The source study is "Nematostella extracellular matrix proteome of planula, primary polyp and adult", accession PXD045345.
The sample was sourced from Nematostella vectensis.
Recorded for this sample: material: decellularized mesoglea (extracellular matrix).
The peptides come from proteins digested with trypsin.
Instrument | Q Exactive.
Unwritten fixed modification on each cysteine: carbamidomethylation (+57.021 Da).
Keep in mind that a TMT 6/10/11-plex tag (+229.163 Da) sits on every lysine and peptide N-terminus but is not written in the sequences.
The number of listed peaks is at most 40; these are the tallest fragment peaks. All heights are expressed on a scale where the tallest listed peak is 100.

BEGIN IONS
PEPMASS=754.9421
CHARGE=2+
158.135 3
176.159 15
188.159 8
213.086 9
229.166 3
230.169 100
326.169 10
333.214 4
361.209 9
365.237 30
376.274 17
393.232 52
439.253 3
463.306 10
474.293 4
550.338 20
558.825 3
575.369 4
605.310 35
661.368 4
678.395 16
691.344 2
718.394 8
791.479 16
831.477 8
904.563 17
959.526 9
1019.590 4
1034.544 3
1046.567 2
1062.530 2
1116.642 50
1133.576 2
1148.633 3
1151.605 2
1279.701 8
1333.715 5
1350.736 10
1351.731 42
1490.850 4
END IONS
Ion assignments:
376.274: y1
463.306: y2
550.338: y3
678.395: y4
791.479: y5
904.563: y6
1019.590: y7
1116.642: y8
558.825: y8^2
393.232: b1
605.310: b3
718.394: b4
831.477: b5
1046.567: b7
661.368: y4-NH3
365.237: a1
213.086: int. PD
326.169: int. PDI
439.253: int. PDIL
230.169: intact tag
Suggested sequence: YPDILQSSK
Reliability: confident
Other contenders: none
Calculated mass: 1507.8652 Da
Error: +3.0 ppm
Bonds covered: 8 of 8
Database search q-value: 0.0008
From protein: Three-domain arginine kinase (I0FXI8)
Position in protein: 32-40
Order not fixed by the main ion series: none